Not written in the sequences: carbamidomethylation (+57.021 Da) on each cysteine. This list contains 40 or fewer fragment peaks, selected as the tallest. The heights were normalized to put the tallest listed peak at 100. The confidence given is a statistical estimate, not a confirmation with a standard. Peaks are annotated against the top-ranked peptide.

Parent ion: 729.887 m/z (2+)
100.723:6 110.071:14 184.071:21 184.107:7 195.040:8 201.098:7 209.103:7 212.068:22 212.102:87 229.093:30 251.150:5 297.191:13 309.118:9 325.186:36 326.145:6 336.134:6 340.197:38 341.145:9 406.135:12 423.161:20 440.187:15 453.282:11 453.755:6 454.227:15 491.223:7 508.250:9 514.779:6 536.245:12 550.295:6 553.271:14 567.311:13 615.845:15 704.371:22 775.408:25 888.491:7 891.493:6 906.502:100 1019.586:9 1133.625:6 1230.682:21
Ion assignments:
  110.071 imm. H
  184.107 internal-NP-CO
  201.098 a2
  209.103 internal-HA
  212.068 b2-NH3
  212.102 internal-NP
  229.093 b2
  251.150 internal-IH
  309.118 b3-NH3
  325.186 internal-PNI
  326.145 b3
  340.197 y3
  341.145 internal-PNE
  423.161 b4-NH3
  440.187 b4
  453.282 y4
  453.755 y8(2+)
  454.227 internal-IPNE
  536.245 b5-NH3
  553.271 b5
  567.311 internal-PNEII
  615.845 y11(2+)
  704.371 internal-PNEIIH
  888.491 y8-H2O
  906.502 y8
  1019.586 y9
  1133.625 y10
  1230.682 y11
Shortlist:
  NNPNIPNEIIHAL (secure)
Modified residues: none
Elemental formula: C64H103N19O20
Theoretical neutral mass: 1457.7627 Da
Backbone bonds with an ion: 6 of 12
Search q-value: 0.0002
Order not fixed by the main ion series: P6-I9, H11-L13

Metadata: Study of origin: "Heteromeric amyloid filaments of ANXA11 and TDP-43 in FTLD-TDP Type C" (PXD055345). In terms of species, the sample is from Homo sapiens. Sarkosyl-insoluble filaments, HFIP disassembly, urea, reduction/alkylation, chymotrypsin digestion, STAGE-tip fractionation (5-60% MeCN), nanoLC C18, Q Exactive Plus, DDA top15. Peptides were produced with chymotrypsin as the protease. Instrument = Q Exactive Plus; fragmentation = HCD.